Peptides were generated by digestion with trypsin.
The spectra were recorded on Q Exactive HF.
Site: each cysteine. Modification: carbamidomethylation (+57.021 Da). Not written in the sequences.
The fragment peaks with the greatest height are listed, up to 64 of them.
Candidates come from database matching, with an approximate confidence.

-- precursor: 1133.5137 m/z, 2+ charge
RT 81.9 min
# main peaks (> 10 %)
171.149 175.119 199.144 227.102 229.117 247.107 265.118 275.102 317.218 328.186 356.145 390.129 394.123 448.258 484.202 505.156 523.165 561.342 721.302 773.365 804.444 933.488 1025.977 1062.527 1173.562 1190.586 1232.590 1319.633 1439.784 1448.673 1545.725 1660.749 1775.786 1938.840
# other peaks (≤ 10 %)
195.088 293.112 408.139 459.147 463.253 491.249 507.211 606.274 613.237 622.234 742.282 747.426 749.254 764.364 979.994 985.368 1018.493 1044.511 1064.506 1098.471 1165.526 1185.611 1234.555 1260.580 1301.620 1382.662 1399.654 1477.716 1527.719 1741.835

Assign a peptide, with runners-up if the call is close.
VVEYDDPEEQEEGWLMGIK
Confidence: firm
Also possible: none in contention

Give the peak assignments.
171.15: a2
199.14: b2
227.10: internal-PE
229.12: internal-VE
265.12: internal-EY-CO
275.10: internal-EY-H2O
293.11: internal-EY
317.22: y3
328.19: b3
356.15: internal-PEE
390.13: internal-EYD-H2O
394.12: internal-YDD
408.14: internal-EYD
448.26: y4
463.25: a4
484.20: internal-PEEQ
491.25: b4
507.21: internal-VEYD
523.17: internal-EYDD
561.34: y5
606.27: b5
721.30: b6
747.43: y6
764.36: y13-H2O++
773.37: y13++
804.44: y7
933.49: y8
1044.51: y9-H2O
1062.53: y9
1173.56: y10-NH3
1190.59: y10
1301.62: y11-H2O
1319.63: y11
1448.67: y12
1527.72: y13-H2O
1545.73: y13
1660.75: y14
1775.79: y15
1938.84: y16

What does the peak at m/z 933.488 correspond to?
What appears at m/z 933.488 is y8, namely the last 8 residues (EGWLMGIK), charge 1+.

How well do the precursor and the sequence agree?
With a calculated m/z of 1133.5146, the error comes to -0.8 ppm.

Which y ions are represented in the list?
y3, y4, y5, y6, y7, y8, y9, y10, y11, y12, y13, y14, y15 and y16.